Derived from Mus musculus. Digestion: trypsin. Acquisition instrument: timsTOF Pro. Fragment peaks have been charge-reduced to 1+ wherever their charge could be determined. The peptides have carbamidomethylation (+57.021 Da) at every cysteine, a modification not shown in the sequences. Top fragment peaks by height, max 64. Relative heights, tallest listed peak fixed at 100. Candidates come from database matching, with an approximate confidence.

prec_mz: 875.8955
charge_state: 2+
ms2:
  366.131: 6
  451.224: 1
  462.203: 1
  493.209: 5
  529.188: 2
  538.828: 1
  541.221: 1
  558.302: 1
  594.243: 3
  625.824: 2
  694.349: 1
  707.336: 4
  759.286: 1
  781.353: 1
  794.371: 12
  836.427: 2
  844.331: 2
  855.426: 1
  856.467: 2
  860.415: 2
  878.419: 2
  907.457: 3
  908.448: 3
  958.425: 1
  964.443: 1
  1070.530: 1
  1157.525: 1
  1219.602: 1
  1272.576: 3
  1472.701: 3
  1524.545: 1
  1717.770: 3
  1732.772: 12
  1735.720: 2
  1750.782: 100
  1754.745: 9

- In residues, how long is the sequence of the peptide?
  14 residues in total.

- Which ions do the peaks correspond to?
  [(1750.782, "precursor"), (794.371, "y6"), (366.131, "b3"), (493.209, "y4"), (707.336, "y5"), (1272.576, "y10"), (1472.701, "y12"), (907.457, "y7"), (594.243, "b5"), (844.331, "b7"), (462.203, "internal SK[+86.0368]C"), (1070.530, "y8")]

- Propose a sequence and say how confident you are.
  YDSIDSYLSK[+86.0368]CGEK
ID confidence: 0.90

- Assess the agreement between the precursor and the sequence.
  Since the calculated m/z is 875.8956, the error works out to -0.2 ppm.